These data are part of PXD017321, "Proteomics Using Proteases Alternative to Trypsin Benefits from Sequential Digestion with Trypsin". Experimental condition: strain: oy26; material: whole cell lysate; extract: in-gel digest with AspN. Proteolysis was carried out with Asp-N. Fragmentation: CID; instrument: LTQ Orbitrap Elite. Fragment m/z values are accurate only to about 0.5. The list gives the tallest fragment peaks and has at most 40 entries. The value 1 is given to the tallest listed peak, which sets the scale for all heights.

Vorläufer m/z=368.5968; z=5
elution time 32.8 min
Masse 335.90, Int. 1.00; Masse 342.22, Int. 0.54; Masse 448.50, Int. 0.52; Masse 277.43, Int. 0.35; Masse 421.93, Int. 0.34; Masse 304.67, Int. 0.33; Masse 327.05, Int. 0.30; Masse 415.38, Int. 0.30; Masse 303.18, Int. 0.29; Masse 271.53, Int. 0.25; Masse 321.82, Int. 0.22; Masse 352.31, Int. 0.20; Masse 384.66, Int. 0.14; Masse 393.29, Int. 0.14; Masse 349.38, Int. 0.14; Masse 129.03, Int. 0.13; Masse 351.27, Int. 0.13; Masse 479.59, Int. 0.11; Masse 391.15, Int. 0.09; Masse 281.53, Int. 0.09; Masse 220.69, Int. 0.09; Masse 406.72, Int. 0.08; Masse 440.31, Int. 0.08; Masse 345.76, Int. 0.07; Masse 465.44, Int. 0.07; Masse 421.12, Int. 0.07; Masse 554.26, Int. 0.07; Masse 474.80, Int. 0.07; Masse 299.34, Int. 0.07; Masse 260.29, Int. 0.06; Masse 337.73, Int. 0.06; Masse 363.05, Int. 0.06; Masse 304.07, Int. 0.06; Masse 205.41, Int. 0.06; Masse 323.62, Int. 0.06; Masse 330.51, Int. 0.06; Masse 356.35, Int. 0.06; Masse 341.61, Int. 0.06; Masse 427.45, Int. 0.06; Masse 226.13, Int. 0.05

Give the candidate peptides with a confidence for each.
DPRRMEPKKFGGHGAR
Assignment confidence: 0.99

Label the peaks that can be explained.
220.69 = y4 2+ | 277.43 = y8 3+ | 303.18 = y3 | 351.27 = b3-H2O or y7 2+ | 352.31 = y10 3+ or b3-NH3 | 393.29 = b6 2+ | 415.38 = y8 2+ | 440.31 = y4 | 448.50 = b11 3+ | 479.59 = y9 2+ | 554.26 = y6